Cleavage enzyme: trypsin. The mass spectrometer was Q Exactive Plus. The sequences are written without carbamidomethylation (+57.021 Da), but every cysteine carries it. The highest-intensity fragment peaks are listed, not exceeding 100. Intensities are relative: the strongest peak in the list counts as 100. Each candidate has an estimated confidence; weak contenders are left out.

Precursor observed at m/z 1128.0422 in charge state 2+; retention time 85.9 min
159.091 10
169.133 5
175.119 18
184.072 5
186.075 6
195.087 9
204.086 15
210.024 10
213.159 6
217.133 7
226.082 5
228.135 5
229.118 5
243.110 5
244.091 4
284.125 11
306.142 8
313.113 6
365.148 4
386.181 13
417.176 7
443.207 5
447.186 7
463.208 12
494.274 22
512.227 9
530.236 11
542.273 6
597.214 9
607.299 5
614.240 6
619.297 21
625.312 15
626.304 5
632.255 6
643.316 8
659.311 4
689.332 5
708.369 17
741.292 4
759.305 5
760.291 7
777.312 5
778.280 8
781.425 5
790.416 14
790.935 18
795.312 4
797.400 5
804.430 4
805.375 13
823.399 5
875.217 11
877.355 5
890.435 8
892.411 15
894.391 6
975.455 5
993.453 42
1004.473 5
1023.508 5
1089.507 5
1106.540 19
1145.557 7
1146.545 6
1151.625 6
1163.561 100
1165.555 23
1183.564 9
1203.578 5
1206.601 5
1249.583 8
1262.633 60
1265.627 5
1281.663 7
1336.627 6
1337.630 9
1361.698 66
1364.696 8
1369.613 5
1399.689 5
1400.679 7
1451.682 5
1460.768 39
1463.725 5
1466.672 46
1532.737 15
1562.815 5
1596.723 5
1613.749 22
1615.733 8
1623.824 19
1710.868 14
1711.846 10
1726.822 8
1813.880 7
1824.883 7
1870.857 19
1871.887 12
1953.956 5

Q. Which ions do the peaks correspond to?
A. y(1) +R at 175.119; y(4) +GCA at 463.208; y(6) +GV at 619.297; y(7) +W at 805.375; y(8) +S at 892.411; y(10) +IT at 1106.540; y(11) +G at 1163.561; y(13) +VV at 1361.698; y(14) +V at 1460.768; y(15) +Y at 1623.824; y(16) +S at 1710.868; y(17) +N at 1824.883; y(18) +E at 1953.956; b(6) at 632.255; b(7) +Y at 795.312; b(8) +V at 894.391; b(9) +V at 993.453; b(12) +VGI at 1262.633; y(10)-NH3 at 1089.507; y(11)-H2O at 1145.557; y(11)-NH3 at 1146.545; b(3)-H2O at 284.125; b(6)-H2O at 614.240; b(7)-H2O at 777.312; b(7)-NH3 at 778.280; b(8)-NH3 at 877.355; b(9)-H2O at 975.455; int(EN-H2O) at 226.082; int(VE) at 229.118; int(EN) at 244.091; int(NSY) at 365.148; imm W at 159.091

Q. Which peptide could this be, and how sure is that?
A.
1. DSVENSYVVVGITSWGVGCAR: 99%

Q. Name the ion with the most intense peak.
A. Identity of m/z 1163.561: y(11) - the last 11 residues (GITSWGVGCAR), charge 1+.

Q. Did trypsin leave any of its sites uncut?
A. It has none.

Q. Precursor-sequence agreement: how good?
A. The computed m/z is 1128.0417; the error is therefore +0.5 ppm.